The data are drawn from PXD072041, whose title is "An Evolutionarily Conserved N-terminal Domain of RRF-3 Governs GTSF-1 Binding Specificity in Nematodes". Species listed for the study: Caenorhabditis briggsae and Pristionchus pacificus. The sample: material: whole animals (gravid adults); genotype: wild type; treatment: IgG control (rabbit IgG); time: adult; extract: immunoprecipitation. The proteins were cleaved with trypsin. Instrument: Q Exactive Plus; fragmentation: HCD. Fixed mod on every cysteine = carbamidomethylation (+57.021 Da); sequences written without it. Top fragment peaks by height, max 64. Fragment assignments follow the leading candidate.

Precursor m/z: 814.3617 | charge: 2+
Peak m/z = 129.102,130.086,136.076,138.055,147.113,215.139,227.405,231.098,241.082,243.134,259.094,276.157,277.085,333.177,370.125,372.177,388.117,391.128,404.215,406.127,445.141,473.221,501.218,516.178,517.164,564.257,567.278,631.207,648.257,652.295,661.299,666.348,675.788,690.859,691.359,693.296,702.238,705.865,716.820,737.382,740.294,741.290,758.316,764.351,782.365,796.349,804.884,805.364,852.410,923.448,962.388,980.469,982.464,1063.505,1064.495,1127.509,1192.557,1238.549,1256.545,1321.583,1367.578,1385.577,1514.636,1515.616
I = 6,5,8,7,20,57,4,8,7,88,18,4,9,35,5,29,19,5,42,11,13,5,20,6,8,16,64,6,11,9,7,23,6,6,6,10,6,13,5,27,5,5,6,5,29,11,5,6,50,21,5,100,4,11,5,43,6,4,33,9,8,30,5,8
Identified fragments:
147.11  y1
276.16  y2
333.18  y3
404.22  y4
567.28  y5
666.35  y6
737.38  y7
852.41  y8
923.45  y9
980.47  y10
1127.51  y11
564.26  y11^2+
1256.55  y12
1385.58  y13
693.30  y13^2+
1514.64  y14
243.13  b2
372.18  b3
501.22  b4
648.26  b5
962.39  b9
129.10  y1-H2O
130.09  y1-NH3
1063.51  y11-CH4SO
1192.56  y12-CH4SO
1238.55  y12-H2O
1321.58  y13-CH4SO
1367.58  y13-H2O
661.30  y13-CH4SO^2+
215.14  a2
473.22  a4
782.37  precursor-CH4SO^2+
805.36  precursor-H2O^2+
231.10  EE-CO internal
241.08  EE-H2O internal
259.09  EE internal
277.09  EM(+15.99) internal
388.12  EEM(+15.99)-H2O internal
391.13  M(+15.99)GAD internal
406.13  EEM(+15.99) internal
136.08  imm Y
Best hit: IEEEM(+15.99)GADAVYAGEK - 99%
Formula: C68H106N16O28S; Calculated mass: 1626.7083 Da; Mass error: +0.3 ppm; Share of listed intensity explained: 86%; Cleavages seen: 14 of 14; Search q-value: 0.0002; Measured neutral mass: 1626.709 Da